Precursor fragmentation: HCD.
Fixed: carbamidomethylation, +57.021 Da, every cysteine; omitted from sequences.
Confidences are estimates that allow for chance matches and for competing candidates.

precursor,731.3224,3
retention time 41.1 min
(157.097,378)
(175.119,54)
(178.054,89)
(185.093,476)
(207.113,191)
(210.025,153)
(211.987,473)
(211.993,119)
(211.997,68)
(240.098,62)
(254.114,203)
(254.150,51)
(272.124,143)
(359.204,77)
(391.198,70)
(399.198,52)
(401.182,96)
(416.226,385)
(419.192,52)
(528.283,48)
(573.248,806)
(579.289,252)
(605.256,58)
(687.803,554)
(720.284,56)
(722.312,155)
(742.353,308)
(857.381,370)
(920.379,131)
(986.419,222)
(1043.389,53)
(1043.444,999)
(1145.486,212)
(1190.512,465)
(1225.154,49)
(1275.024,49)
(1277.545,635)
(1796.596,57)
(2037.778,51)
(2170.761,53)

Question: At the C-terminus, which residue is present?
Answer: Arginine, written R.

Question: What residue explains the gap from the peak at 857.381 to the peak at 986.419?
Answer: Between the peaks lies a gap of 129.038, matching glutamate (E), for which the residue mass is 129.043.

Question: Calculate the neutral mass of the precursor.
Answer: The calculation (m/z − 1.00728) × 3 returns 2190.945 Da.

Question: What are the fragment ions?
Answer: {"175.12": "y(1)", "359.20": "y(3)", "416.23": "y(4)", "579.29": "y(5)", "742.35": "y(6)", "857.38": "y(7)", "986.42": "y(8)", "1043.44": "y(9)", "1190.51": "y(10)", "1277.55": "y(11)", "687.80": "y(12)^2", "399.20": "y(4)-17", "722.31": "y(13)-18^2", "157.10": "internal-SP-28", "185.09": "internal-SP", "254.11": "internal-SPS-18", "272.12": "internal-SPS", "419.19": "internal-SPSF"}

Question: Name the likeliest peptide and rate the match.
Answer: RCEERSPSFGEDYYGPSR [99%]

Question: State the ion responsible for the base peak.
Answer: m/z 1043.444 is y(9): the last 9 residues (GEDYYGPSR), charge 1+.

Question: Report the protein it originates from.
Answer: Dual specificity protein kinase CLK3 (CLK3, P49761), residues 71 to 88.

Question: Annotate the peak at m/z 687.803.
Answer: Ion y(12)^2 is the peak at m/z 687.803: the last 12 residues (PSFGEDYYGPSR), charge 2+.